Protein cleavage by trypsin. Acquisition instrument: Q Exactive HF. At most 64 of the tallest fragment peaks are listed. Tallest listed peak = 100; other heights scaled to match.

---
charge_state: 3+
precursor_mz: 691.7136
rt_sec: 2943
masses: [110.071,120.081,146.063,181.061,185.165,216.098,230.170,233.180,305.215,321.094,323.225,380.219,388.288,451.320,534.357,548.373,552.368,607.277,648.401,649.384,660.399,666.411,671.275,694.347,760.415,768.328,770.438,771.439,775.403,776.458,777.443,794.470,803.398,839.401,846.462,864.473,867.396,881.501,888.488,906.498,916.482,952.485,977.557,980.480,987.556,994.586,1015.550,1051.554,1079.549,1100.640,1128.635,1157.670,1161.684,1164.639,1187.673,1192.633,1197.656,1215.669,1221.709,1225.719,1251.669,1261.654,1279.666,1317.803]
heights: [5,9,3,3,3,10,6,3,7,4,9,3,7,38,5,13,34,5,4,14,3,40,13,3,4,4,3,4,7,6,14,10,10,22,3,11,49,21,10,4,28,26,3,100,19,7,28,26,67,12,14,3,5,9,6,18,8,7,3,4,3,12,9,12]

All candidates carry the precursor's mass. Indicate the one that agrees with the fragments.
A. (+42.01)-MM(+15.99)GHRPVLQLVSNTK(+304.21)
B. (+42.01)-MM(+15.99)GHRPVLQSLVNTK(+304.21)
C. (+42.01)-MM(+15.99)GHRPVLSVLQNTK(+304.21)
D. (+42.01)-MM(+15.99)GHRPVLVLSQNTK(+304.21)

D - (+42.01)-MM(+15.99)GHRPVLVLSQNTK(+304.21). Number of matched b and y ions: 8 for A, 8 for B, 10 for C and 14 for D.

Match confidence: high
Identified fragments:
- 980.48: b(8)
- 1079.55: b(9)
- 867.40: b(7)
- 666.41: y(3)
- 451.32: y(1)
- 552.37: y(2)
- 916.48: b(8)-CH4SO
- 1015.55: b(9)-CH4SO
- 1051.55: a(9)
- 952.49: a(8)
- 839.40: a(7)
- 881.50: y(5)
- 1192.63: b(10)
- 649.38: y(3)-NH3
- 777.44: y(4)-NH3
- 1128.64: b(10)-CH4SO
- 671.28: b(5)
- 1261.65: b(11)-H2O
- 864.47: y(5)-NH3
- 803.40: b(14)-NH3^2
- 794.47: y(4)
- 216.10: internal SQ
- 1164.64: a(10)
- 1279.67: b(11)
- 305.22: intact tag
- 1215.67: b(11)-CH4SO
- 994.59: y(6)
- 776.46: y(4)-H2O
- 110.07: H immonium
- 534.36: y(2)-H2O
- 607.28: b(5)-CH4SO
- 768.33: b(6)
- 321.09: b(2)
- 648.40: y(3)-H2O
- 977.56: y(6)-NH3
- 1251.67: a(11)
- 146.06: a(1)